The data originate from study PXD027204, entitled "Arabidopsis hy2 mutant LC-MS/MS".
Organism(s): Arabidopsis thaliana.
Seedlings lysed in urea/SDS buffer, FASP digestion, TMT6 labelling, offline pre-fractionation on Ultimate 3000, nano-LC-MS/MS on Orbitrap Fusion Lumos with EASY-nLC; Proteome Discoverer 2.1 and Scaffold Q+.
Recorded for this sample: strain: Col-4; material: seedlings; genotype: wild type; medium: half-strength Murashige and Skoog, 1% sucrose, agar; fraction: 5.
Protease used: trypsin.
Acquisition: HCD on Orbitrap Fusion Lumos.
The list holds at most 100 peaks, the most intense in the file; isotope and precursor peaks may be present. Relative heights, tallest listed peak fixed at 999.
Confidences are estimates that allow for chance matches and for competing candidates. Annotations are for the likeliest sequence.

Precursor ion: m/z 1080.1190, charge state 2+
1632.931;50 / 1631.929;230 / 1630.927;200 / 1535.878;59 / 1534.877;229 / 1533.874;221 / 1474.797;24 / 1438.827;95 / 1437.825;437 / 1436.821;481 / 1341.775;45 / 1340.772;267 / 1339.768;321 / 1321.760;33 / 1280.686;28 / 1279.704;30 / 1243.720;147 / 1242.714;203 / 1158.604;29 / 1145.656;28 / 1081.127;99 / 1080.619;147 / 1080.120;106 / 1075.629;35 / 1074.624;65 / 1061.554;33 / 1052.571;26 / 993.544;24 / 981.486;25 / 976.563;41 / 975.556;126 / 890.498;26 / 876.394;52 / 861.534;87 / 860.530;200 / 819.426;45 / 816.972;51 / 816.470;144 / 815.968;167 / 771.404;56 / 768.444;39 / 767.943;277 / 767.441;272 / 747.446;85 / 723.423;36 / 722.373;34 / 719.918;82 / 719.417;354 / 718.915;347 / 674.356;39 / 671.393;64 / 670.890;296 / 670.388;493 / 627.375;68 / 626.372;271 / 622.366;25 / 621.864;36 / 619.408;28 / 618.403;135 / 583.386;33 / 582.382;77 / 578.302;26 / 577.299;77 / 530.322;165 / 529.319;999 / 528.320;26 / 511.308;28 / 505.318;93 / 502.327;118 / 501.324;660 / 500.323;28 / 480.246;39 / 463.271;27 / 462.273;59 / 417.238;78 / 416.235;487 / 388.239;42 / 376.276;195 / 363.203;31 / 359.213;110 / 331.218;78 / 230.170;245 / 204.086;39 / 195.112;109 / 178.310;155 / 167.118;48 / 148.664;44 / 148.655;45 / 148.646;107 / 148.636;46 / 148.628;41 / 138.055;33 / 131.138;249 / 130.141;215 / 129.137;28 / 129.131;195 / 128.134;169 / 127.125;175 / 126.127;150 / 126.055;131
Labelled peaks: 126.127 -> reporter ion, 127.125 -> reporter ion, 128.134 -> reporter ion, 129.131 -> reporter ion, 129.137 -> reporter ion, 130.141 -> reporter ion, 131.138 -> reporter ion, 167.118 -> int. PP-CO, 195.112 -> int. PP, 230.170 -> intact tag, 331.218 -> a1, 359.213 -> b1, 363.203 -> int. PPPA, 376.276 -> y1, 388.239 -> a2, 416.235 -> b2, 417.238 -> b2 M+1, 462.273 -> int. PPPAV, 480.246 -> int. PPAVD, 501.324 -> a3, 502.327 -> a3 M+1, 505.318 -> y2, 511.308 -> b3-H2O, 529.319 -> b3, 530.322 -> b3 M+1, 577.299 -> int. PPPAVD, 578.302 -> int. PPPAVD M+1, 618.403 -> y3, 619.408 -> y3 M+1, 621.864 -> y9 2+, 622.366 -> y9 2+ M+1, 626.372 -> b4, 627.375 -> b4 M+1, 670.388 -> y10 2+, 670.890 -> y10 2+ M+1, 671.393 -> y10 2+ M+2, 718.915 -> y11 2+, 719.417 -> y11 2+ M+1, 719.918 -> y11 2+ M+2, 723.423 -> b5, 747.446 -> y4, 767.441 -> y12 2+, 767.943 -> y12 2+ M+1, 768.444 -> y12 2+ M+2, 815.968 -> y13 2+, 816.470 -> y13 2+ M+1, 816.972 -> y13 2+ M+2, 860.530 -> y5, 861.534 -> y5 M+1, 975.556 -> y6, 976.563 -> y6 M+1, 1074.624 -> y7, 1075.629 -> y7 M+1, 1080.120 -> parent 2+, 1080.619 -> parent 2+ M+1, 1081.127 -> parent 2+ M+2, 1145.656 -> y8, 1242.714 -> y9, 1243.720 -> y9 M+1, 1321.760 -> y10-H2O, 1339.768 -> y10, 1340.772 -> y10 M+1, 1341.775 -> y10 M+2, 1436.821 -> y11, 1437.825 -> y11 M+1, 1438.827 -> y11 M+2, 1533.874 -> y12, 1534.877 -> y12 M+1, 1535.878 -> y12 M+2, 1630.927 -> y13, 1631.929 -> y13 M+1, 1632.931 -> y13 M+2
First choice: (tmt)-EGLPPPPPAVDLELEK(tmt) - 99%
Theoretical neutral mass: 2158.2291 Da
Precursor mass error: -2.6 ppm
Backbone bonds with an ion: 15 of 15
Observed mass: 2158.223 Da